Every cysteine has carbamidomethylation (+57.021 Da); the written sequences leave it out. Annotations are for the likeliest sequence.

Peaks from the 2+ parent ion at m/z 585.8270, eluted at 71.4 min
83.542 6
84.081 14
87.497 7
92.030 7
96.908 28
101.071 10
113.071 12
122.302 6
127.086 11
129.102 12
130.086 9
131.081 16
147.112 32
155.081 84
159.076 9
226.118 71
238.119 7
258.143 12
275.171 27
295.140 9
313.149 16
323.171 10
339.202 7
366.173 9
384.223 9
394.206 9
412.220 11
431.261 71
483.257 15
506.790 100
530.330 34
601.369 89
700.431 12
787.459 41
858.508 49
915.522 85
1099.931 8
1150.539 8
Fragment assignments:
147.112,y1 +K
275.171,y2 +Q
431.261,y4 +GV
530.330,y5 +V
601.369,y6 +A
700.431,y7 +V
787.459,y8 +S
858.508,y9 +A
915.522,y10 +G
506.790,y11²⁺ +P
159.076,b2 +GT
313.149,b4 +PG
129.102,y1-H2O
130.086,y1-NH3
258.143,y2-NH3
238.119,b3-H2O
295.140,b4-H2O
366.173,b5-H2O
131.081,a2
127.086,int PG-CO
155.081,int PG
226.118,int PGA
384.223,int VGVQ
412.220,int PGASV
483.257,int PGASVA
84.081,immonium K-NH3
101.071,immonium Q
Ranked matches:
1. GTPGASVAVGVQK	firm
PTMs: none | Formula: C50H87N15O17 | Calculated mass: 1169.6404 Da | Bonds covered: 10 of 12 | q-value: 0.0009 | Order not shown by the fragments: G1-T2, G10-V11

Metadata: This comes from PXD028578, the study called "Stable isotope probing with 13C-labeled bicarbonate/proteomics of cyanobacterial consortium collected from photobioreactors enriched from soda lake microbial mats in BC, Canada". Conditions of this sample: organism: cyanobacterial consortium (Candidatus Phormidium alkaliphilum with heterotrophic bacteria); material: cell pellet; treatment: 13C-bicarbonate (2% 13C); setting: stirred photobioreactor, 16:8 h light:dark. Peptides were produced with trypsin as the protease. The fragmentation method was HCD, and the measurements were made on Q Exactive.